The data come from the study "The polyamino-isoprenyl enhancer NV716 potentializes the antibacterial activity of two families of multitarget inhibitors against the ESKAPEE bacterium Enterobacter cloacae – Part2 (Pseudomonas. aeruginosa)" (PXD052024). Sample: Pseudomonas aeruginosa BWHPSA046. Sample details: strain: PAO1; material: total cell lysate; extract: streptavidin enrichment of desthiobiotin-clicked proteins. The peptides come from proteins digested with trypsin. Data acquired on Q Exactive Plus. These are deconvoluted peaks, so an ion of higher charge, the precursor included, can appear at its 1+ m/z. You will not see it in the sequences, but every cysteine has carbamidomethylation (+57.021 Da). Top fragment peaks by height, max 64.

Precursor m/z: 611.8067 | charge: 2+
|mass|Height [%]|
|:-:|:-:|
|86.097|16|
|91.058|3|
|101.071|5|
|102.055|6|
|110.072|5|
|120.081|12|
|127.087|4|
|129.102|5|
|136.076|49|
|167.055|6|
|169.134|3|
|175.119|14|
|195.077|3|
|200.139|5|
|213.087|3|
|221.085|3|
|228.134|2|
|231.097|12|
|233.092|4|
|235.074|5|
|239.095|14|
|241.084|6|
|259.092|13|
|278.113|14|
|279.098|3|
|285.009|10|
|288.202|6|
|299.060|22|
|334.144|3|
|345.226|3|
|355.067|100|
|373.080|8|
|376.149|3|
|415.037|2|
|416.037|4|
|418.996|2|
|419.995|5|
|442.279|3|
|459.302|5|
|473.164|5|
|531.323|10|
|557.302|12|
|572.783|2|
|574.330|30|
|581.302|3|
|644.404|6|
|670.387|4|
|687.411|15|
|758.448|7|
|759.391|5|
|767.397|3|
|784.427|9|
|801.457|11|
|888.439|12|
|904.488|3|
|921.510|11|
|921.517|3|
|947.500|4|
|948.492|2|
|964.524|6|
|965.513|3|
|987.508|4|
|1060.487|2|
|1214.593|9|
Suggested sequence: EEYNIDK[+43.0058]LR 0.90
Molecular formula: C52H83N15O19 | Cleavages seen: 7 of 8 | From protein: DNA gyrase subunit B (gyrB, Q9I7C2) | Location: 483-491 | Protein's organism: Pseudomonas aeruginosa | Residues whose order the peaks leave open: none
Ions assigned: 86.097 is Imm-L/I; 102.055 is a1; 136.076 is Imm-Y; 175.119 is y1; 231.097 is a2; 241.084 is b2-H2O; 259.092 is b2; 288.202 is y2; 442.279 is y3-NH3; 459.302 is y3; 557.302 is y4-NH3; 574.330 is y4; 670.387 is y5-NH3; 687.411 is y5; 784.427 is y6-NH3; 801.457 is y6; 947.500 is y7-NH3; 964.524 is y7